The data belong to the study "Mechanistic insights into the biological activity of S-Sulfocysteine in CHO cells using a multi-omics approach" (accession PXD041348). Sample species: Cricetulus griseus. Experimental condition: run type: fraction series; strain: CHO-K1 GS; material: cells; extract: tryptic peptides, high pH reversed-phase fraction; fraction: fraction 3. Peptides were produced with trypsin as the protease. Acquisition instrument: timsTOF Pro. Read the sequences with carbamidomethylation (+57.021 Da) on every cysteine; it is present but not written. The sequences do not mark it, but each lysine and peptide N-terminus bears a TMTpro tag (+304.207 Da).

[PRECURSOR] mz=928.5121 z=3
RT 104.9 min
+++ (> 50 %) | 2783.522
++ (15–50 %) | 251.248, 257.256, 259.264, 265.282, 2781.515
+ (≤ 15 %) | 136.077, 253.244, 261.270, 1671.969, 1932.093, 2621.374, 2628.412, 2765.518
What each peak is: y8 at 1671.969, p at 2783.522, Imm-Y at 136.077
Ranking:
* ADTQTYQPYNKDWIK (60%)